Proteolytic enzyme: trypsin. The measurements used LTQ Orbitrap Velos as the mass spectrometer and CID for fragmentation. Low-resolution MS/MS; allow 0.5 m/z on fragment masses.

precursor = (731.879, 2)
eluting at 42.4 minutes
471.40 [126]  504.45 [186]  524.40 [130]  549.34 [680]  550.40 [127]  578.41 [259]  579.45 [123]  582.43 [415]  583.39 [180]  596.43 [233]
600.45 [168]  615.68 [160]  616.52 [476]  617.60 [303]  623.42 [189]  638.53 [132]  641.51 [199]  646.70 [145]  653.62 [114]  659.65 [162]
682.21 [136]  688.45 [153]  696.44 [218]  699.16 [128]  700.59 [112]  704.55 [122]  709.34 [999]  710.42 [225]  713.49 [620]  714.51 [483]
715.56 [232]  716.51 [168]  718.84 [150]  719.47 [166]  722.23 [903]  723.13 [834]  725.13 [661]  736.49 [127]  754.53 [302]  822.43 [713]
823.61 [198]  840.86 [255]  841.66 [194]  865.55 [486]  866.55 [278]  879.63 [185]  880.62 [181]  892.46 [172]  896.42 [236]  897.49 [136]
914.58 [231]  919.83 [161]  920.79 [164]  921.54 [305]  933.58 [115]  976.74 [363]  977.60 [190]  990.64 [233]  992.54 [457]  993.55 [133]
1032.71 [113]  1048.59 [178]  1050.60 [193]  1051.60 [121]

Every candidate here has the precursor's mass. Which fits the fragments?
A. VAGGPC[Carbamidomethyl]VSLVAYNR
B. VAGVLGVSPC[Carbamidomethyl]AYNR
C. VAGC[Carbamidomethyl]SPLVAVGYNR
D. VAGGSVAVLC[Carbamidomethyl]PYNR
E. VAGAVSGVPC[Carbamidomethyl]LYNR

Chosen: D (VAGGSVAVLC[Carbamidomethyl]PYNR). Matching b and y ions: 6 for A, 3 for B, 2 for C, 11 for D and 7 for E.

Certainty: high, 99%
Explained peaks: 709.34 = y5 | 822.43 = y6 | 549.34 = y4 | 992.54 = y8 | 921.54 = y7 | 754.53 = b9 | 914.58 = b10 | 710.42 = y5 13C | 641.51 = b8 | 823.61 = y6 13C | 623.42 = b8-18 | 736.49 = b9-18 | 550.40 = y4 13C | 471.40 = b6